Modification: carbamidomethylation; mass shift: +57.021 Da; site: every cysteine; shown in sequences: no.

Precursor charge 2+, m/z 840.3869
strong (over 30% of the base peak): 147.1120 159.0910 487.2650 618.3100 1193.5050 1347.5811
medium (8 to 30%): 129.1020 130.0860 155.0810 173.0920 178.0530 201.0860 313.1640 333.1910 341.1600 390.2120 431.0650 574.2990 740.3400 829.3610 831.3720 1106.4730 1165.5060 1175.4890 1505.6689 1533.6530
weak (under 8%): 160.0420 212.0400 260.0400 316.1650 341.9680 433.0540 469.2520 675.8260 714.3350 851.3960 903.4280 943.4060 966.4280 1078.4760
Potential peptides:
- AEEDLRDNYSPGWK: 99%
Modified residues: none
Elemental formula: C73H106N20O26
Share of listed intensity explained: 86%
Bonds covered: 11 of 13
Neutral mass: 1678.759 Da
Matched peaks: 129.1020 is y1-H2O, 130.0860 is y1-NH3, 147.1120 is y1, 155.0810 is internal PG, 159.0910 is imm W, 173.0920 is a2, 201.0860 is b2, 316.1650 is y2-NH3, 333.1910 is y2, 341.1600 is internal PGW, 390.2120 is y3, 469.2520 is y4-H2O, 487.2650 is y4, 574.2990 is y5, 618.3100 is y10++, 675.8260 is y11++, 714.3350 is b6, 740.3400 is y12++, 829.3610 is b7, 831.3720 is precursor-H2O++, 851.3960 is y7, 943.4060 is b8, 966.4280 is y8, 1078.4760 is a9, 1106.4730 is b9, 1165.5060 is a10, 1175.4890 is b10-H2O, 1193.5050 is b10, 1347.5811 is b12, 1505.6689 is a13, 1533.6530 is b13

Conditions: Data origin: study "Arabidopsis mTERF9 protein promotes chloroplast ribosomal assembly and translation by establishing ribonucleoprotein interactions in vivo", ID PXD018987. The sample analysed here came from Arabidopsis thaliana. The digesting enzyme was trypsin. The measurements were made on Q Exactive.